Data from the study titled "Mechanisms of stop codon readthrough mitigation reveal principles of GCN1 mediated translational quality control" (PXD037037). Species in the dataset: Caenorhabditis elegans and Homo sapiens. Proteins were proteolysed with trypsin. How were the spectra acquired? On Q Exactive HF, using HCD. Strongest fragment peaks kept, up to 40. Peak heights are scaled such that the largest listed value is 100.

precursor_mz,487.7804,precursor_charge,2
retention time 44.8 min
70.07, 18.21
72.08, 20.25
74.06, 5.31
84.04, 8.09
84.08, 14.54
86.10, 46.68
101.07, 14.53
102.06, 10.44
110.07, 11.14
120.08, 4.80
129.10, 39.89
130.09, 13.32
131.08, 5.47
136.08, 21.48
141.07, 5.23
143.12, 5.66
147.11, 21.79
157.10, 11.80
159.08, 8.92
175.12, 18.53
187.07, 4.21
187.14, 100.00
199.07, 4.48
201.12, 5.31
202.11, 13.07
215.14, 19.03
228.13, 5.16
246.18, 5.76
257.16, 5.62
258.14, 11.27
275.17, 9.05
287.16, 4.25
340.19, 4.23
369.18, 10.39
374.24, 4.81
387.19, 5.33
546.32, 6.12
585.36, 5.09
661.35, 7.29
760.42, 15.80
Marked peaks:
* 147.11 = y(1) +K
* 275.17 = y(2) +Q
* 374.24 = y(3) +V
* 546.32 = y(5) +AT
* 661.35 = y(6) +D
* 760.42 = y(7) +V
* 215.14 = b(2) +TI
* 129.10 = y(1)-H2O
* 130.09 = y(1)-NH3
* 257.16 = y(2)-H2O
* 258.14 = y(2)-NH3
* 74.06 = a(1)
* 187.14 = a(2)
* 159.08 = int. DA-CO
* 187.07 = int. DA
* 201.12 = int. TV
* 228.13 = int. VQ
* 387.19 = int. VDAT
* 72.08 = V immonium
* 84.04 = Q-NH3 immonium
* 84.08 = K-NH3 immonium
* 86.10 = L/I immonium
* 101.07 = Q immonium
Putative peptide: TIVDATVQK
Confidence in the match: high, 99%
Chemical formula: C42H75N11O15 | Theoretical neutral mass: 973.5444 Da | Precursor mass error: +1.9 ppm | Explained intensity: 71% | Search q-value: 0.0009 | Source protein: DeHydrogenases, Short chain (CELE_Y47G6A.22, Q8MXS8) | Location: 70-78 | Order taken from the database: T1-I2, A5-T6